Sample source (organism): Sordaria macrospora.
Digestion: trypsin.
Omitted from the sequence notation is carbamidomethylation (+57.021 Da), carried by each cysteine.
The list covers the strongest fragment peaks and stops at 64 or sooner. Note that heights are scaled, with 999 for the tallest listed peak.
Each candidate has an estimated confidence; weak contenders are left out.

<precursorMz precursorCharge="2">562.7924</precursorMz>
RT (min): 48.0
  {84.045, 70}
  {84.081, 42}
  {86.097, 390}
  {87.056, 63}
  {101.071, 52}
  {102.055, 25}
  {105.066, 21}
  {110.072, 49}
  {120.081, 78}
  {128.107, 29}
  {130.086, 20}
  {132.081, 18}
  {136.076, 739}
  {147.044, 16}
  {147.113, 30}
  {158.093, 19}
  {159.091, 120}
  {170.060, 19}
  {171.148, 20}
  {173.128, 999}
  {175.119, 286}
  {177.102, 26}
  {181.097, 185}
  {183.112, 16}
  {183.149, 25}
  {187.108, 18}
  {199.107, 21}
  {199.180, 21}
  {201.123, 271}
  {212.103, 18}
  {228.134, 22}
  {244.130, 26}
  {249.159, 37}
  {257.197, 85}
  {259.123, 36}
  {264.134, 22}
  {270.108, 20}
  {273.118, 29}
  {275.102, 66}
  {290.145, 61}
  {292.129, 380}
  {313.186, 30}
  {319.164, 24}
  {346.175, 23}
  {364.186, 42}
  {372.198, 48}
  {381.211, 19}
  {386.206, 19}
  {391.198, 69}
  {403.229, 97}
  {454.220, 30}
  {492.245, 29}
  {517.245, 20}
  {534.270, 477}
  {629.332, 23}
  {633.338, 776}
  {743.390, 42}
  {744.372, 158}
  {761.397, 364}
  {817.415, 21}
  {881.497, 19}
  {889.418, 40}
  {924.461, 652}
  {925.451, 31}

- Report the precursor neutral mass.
  That works out to 1123.570 Da: (m/z − 1.00728) × 2.

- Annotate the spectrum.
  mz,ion
175.119,y1
290.145,y2
403.229,y3
534.270,y4
633.338,y5
761.397,y6
924.461,y7
201.123,b2
364.186,b3
492.245,b4
158.093,y1-NH3
273.118,y2-NH3
386.206,y3-NH3
517.245,y4-NH3
259.123,y4-NH3++
743.390,y6-H2O
744.372,y6-NH3
372.198,y6-H2O++
454.220,y7-NH3++
183.112,b2-H2O
346.175,b3-H2O
173.128,a2
228.134,internal QV
264.134,internal YQ-CO
292.129,internal YQ
391.198,internal YQV
84.045,imm Q-NH3
86.097,imm L/I
101.071,imm Q
136.076,imm Y

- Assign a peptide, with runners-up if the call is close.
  {"SIYQVMIDR": "99%"}

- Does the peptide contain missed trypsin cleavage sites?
  There are none.

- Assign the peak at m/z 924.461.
  m/z: 924.461 | Ion: y7 | Description: the last 7 residues (YQVMIDR), charge 1+